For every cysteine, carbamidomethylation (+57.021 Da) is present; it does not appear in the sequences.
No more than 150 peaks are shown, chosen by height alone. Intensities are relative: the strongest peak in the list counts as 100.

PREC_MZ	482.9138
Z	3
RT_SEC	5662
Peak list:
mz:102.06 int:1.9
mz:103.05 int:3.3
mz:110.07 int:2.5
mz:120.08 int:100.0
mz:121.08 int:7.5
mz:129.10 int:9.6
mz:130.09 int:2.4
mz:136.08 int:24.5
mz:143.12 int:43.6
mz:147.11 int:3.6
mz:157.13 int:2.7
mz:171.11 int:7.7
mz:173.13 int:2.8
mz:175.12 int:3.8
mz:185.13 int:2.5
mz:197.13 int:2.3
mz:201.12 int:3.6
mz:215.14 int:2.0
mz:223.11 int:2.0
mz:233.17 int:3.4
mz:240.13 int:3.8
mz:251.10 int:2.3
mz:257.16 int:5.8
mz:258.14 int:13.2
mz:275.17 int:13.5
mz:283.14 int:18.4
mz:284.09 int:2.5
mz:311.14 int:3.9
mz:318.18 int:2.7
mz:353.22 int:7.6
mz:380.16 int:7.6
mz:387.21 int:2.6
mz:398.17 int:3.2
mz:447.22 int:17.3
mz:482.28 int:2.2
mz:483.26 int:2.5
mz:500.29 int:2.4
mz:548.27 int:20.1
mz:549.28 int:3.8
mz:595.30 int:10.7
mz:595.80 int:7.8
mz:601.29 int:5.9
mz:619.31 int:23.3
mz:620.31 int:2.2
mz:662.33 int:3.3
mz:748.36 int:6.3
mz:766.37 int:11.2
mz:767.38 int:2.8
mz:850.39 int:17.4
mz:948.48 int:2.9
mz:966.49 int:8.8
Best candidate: GLFYSLFATGDQK
Confidence in the match: secure, 99%
Modifications: none
Formula: C68H99N15O20
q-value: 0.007
Residues whose order the peaks leave open: G1-L2, S5-L6, G10-D11
Fragment matches:
120.08	F immonium
121.08	F immonium+i
129.10	y1-H2O
130.09	y1-NH3
136.08	Y immonium
143.12	a2
147.11	y1
171.11	b2
173.13	int SL-CO
201.12	int SL
223.11	int YS-CO
251.10	int YS
257.16	y2-H2O
258.14	y2-NH3
275.17	y2
283.14	int FY-CO
311.14	int FY
318.18	b3
380.16	int FYS-H2O
398.17	int FYS
447.22	y4
548.27	y5
601.29	y6-H2O
619.31	y6
620.31	y6+i
748.36	y7-H2O
766.37	y7
767.38	y7+i
948.48	y9-H2O
966.49	y9

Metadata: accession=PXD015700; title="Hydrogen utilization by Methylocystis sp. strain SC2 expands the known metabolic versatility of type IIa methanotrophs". Origin (species): Methylocystis hydrogenophila. Experimental condition: strain: SC2; material: cells. For digestion, trypsin was used. Recorded on Q Exactive.